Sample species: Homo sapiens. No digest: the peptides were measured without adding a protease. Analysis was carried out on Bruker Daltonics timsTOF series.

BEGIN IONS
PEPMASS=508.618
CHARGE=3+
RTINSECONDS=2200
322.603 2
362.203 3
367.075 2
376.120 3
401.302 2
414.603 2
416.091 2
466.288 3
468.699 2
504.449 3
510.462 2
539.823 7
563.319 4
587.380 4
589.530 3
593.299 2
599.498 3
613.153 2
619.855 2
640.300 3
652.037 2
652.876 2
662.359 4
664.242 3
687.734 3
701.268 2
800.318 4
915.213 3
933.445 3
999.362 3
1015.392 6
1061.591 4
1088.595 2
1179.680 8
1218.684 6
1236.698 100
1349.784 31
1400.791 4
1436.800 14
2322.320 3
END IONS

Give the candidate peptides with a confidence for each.
SSIGTFRTSSVLRL (0.99)

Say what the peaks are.
y3 = 401.30, y5 = 587.38, y8++ = 466.29, y9++ = 539.82, y10 = 1179.68, y12 = 1349.78, y13 = 1436.80, b6 = 593.30, b12 = 1236.70, y9-NH3 = 1061.59, b12-H2O = 1218.68

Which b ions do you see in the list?
b6 and b12.